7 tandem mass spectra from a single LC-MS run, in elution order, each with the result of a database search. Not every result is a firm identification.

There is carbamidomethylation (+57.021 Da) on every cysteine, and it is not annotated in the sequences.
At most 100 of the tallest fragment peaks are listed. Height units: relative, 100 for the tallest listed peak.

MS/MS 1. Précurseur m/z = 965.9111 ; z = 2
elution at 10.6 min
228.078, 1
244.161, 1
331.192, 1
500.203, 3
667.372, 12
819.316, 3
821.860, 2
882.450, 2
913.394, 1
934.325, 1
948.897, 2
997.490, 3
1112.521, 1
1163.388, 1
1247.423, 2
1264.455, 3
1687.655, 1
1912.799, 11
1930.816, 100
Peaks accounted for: 244.16 (y2), 331.19 (y3), 500.20 (b6-H2O), 667.37 (y7), 819.32 (b9), 821.86 (y17(2+)), 882.45 (y9), 913.39 (y19-H2O(2+)), 934.33 (b10), 997.49 (y10), 1112.52 (y11), 1163.39 (b12), 1247.42 (b13-NH3), 1264.46 (b13), 1687.66 (b18), 1930.82 (parent)
Best match: SSNTGADADDDNTPPAASPK [90%]
Bonds covered: 8 of 19 | Protein match: Uncharacterized protein (PDIGIT_LOCUS565, A0A9W4XD78) | Peptide ends: one end was not made by the enzyme | Order taken from the database: S1-N3, T4-D9, P14-A17, P19-K20

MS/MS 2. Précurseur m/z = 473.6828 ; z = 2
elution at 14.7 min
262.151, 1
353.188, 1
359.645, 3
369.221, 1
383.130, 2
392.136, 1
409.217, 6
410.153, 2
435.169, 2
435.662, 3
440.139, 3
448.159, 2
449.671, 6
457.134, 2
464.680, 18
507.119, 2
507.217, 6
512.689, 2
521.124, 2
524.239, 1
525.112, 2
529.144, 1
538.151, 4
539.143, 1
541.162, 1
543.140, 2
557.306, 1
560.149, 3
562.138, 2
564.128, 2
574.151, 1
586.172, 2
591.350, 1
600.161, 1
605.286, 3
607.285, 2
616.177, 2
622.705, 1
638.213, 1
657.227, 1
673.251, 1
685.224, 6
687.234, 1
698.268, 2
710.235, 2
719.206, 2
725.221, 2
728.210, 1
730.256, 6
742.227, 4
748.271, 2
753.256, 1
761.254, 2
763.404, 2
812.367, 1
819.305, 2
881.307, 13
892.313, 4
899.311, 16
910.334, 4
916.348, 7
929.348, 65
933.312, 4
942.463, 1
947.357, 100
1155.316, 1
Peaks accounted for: no ion series assigned
Best match: unidentified

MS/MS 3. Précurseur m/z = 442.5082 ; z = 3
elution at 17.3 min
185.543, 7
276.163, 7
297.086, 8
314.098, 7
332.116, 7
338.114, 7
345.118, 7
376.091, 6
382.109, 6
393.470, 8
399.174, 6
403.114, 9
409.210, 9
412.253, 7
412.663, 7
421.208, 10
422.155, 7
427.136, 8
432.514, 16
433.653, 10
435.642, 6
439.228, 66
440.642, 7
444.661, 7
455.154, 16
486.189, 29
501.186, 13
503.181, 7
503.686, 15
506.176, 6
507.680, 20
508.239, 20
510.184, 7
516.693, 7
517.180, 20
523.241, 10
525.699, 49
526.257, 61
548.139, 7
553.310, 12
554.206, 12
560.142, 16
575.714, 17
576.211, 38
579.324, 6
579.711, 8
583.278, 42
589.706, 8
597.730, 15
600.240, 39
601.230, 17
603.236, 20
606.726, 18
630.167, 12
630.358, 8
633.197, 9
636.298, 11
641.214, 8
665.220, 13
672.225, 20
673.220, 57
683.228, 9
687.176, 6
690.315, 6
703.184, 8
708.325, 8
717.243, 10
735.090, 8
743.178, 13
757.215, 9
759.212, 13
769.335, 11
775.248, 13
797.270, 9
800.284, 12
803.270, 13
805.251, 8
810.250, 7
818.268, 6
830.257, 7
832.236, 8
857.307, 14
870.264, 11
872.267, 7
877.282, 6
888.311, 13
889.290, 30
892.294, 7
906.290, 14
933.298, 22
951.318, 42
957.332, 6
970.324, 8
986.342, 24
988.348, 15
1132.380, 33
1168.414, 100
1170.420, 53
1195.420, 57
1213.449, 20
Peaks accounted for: 276.16 (y2), 403.11 (y7-NH3(2+)), 439.23 (y3), 516.69 (y10-NH3(2+)), 526.26 (y4), 583.28 (y5), 597.73 (y11-H2O(2+)), 606.73 (y11(2+)), 636.30 (y6-H2O), 672.23 (b6), 800.28 (b8), 933.30 (y9-NH3), 1195.42 (y11-NH3)
Best match: IYVAGDAGSYTR + an iron(III) ion in place of three protons (+52.911 Da) (site open) [90%]
Protein match: FAD/NAD(P)-binding domain-containing protein (PDIGIT_LOCUS12401, A0A9W4UP32)

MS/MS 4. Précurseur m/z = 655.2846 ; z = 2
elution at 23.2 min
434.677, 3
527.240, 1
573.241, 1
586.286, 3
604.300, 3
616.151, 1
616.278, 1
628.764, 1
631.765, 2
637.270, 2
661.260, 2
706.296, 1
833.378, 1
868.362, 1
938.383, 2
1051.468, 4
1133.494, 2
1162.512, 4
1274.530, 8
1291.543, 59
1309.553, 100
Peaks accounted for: 938.38 (y9), 1051.47 (y10), 1162.51 (y11-H2O), 1309.55 (parent)
Best match: EEIAPIEVSGGR, carrying an iron(III) ion in place of three protons (+52.911 Da) at an undetermined site [40%]; alternatively something unlisted [60%]

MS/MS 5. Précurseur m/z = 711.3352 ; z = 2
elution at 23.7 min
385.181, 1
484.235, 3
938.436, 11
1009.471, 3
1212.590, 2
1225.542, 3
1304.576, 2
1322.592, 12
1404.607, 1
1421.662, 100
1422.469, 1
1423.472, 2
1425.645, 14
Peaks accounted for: 484.24 (b5), 938.44 (y8), 1009.47 (y9), 1225.54 (y11), 1304.58 (y12-H2O), 1322.59 (y12), 1421.66 (parent)
Best match: VPSEAPTFSEAMR [90%]
Bonds covered: 4 of 12 | Protein match: Enolase (PDIGIT_LOCUS14994, A0A9W4XRQ3) | Peptide ends: one end was not made by the enzyme | Order taken from the database: S3-E4, P6-R13

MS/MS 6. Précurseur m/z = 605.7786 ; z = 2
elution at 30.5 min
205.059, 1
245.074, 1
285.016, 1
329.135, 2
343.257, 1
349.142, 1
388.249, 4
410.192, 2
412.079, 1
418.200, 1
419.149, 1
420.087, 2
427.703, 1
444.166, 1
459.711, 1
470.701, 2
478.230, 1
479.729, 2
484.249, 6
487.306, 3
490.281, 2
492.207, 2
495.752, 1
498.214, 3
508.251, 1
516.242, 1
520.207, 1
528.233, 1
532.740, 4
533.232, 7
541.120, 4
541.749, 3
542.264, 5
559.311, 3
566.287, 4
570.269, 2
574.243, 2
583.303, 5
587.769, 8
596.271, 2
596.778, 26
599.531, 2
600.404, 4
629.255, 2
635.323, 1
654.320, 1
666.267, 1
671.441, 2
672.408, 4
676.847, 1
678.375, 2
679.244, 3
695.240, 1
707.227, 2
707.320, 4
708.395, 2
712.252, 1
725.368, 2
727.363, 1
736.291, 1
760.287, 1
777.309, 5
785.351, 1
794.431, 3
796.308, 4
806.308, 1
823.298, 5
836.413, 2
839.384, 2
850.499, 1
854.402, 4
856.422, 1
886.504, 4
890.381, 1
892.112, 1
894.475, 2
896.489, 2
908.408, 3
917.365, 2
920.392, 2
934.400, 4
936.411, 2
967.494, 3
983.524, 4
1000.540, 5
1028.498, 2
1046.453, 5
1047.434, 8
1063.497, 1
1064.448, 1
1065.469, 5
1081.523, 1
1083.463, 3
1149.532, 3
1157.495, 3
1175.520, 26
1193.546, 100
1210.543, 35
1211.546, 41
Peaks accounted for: 245.07 (b2), 388.25 (y3), 418.20 (y7-H2O(2+)), 532.74 (y9-NH3(2+)), 596.78 (parent-H2O(2+)), 600.40 (y5), 671.44 (y6), 823.30 (b7), 1046.45 (b9-H2O), 1047.43 (b9-NH3), 1063.50 (y9-H2O), 1064.45 (b9), 1081.52 (y9), 1210.54 (parent), 1211.55 (parent M+1)
Best match: EDLEALVIQK with an iron(III) ion in place of three protons (+52.911 Da); the site is not settled [25%]; alternatively something unlisted [75%]

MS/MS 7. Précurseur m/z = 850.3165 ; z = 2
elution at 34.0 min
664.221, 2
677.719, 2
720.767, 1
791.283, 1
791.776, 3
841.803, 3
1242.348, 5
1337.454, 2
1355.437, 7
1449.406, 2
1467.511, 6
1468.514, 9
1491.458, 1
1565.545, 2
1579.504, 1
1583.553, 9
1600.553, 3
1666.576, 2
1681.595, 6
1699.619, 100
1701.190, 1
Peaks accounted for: 841.80 (parent-NH3(2+)), 1467.51 (b14), 1468.51 (b14 M+1), 1565.55 (b15-NH3), 1699.62 (parent)
Best match: DNSGEGAEQGENLIDV, carrying an iron(III) ion in place of three protons (+52.911 Da) at an undetermined site [40%]; alternatively something unlisted [60%]

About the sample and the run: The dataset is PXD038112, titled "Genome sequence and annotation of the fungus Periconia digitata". The biological source of the sample is Periconia digitata. Sample details: strain: Y3 (CNCM I-4278); material: mycelium. Digestion was done with trypsin. Note that the instrument was timsTOF Pro.